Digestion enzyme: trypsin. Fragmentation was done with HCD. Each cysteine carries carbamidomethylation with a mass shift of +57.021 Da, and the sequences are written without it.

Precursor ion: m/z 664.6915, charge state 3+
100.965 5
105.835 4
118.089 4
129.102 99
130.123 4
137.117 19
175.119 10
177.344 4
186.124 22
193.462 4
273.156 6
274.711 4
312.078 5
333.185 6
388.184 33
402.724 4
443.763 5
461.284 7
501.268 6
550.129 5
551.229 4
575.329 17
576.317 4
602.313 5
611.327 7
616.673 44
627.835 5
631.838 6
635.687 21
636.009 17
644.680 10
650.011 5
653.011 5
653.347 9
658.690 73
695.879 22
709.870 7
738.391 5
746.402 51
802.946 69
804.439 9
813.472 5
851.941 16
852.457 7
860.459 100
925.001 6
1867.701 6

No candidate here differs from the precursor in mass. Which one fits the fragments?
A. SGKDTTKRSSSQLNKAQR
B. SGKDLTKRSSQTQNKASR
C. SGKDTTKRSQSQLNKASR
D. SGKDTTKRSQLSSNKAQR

Choose B, SGKDLTKRSSQTQNKASR. Series b and y, matched ions: 5 for A, 16 for B, 8 for C and 5 for D.

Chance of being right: 99%
Fragment annotation:
  175.119 y1
  333.185 y3
  461.284 y4
  575.329 y5
  804.439 y7
  402.724 y7 2+
  631.838 y11 2+
  695.879 y12 2+
  746.402 y13 2+
  802.946 y14 2+
  860.459 y15 2+
  616.673 y16 3+
  273.156 b3
  388.184 b4
  501.268 b5
  602.313 b6
  443.763 b8 2+
  851.941 y15-NH3 2+
  658.690 precursor-H2O 3+
  186.124 internal GK